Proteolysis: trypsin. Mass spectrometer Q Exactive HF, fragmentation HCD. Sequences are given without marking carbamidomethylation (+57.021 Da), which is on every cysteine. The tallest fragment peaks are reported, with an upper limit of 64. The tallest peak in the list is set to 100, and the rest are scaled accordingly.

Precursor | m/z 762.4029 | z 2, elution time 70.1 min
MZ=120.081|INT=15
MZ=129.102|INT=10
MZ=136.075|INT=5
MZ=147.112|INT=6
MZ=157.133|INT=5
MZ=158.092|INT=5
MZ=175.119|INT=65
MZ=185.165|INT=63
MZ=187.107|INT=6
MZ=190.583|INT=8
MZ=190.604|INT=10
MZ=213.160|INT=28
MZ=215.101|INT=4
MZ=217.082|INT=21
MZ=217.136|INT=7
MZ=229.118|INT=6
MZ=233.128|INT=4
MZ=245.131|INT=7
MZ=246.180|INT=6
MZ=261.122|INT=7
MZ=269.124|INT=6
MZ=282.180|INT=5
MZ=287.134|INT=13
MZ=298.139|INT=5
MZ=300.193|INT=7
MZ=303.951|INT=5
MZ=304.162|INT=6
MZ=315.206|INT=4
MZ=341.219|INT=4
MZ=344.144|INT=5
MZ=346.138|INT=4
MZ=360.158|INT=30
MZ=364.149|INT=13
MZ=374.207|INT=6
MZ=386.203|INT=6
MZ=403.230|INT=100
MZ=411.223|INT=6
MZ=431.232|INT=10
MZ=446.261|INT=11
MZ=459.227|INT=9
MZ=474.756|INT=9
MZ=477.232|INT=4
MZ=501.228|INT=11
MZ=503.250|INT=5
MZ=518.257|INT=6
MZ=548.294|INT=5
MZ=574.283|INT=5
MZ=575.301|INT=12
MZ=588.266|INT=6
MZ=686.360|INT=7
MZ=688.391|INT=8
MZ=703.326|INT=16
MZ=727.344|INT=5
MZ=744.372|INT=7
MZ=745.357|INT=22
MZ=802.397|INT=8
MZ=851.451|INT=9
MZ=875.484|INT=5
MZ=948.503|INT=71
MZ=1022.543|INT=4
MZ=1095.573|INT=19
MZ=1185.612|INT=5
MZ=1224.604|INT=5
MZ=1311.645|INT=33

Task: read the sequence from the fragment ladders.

The precursor, m/z 762.4029 with charge state 2+, has neutral mass 1522.791 Da.

y series from the C-terminal end, starting value H2O + H+ (19.018):
y1 147.112: +128.094 = K
y2 246.180: +99.068 = V
y4 446.261: +200.081 = a gap that fits A + E (order open)
y5 575.301: +129.040 = E
y6 688.391: +113.090 = L/I
y7 851.451: +163.060 = Y
y8 948.503: +97.052 = P
y9 1095.573: +147.070 = F
y10 1224.604: +129.031 = E
y11 1311.645: +87.041 = S
From the end of the y ladder to the whole peptide (MH+): 212.15 = a gap that fits L/I + V (order open)

b series, N-terminal residue first, counted from a proton (1.007):
b2 213.160: +212.153 = a gap that fits L/I + V (order open)
b3 300.193: +87.033 = S

That gives [212.153]SEFPYLE[200.081]VK; these steps do not settle the rest. L stands for leucine or isoleucine, which have the same mass.

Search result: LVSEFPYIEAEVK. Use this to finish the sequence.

212.153 Da is LV, whose residues add up to 212.152.
200.081 Da is AE, whose residues add up to 200.080.
Peptide mass: 1522.792 Da (calculated).

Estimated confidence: very strong
Ion assignments: immonium F 120.08, y1-H2O 129.10, immonium Y 136.08, y1 147.11, a2 185.17, b2 213.16, y2 246.18, b3-H2O 282.18, b3 300.19, int. SEF-H2O 346.14, int. SEF 364.15, int. PYI 374.21, b4-H2O 411.22, y4 446.26, y8++ 474.76, int. YIEA 477.23, int. PYIE 503.25, y9++ 548.29, int. PYIEA 574.28, y5 575.30, y6 688.39, int. PYIEAE 703.33, y7 851.45, y8 948.50, y9 1095.57, y10 1224.60, y11 1311.65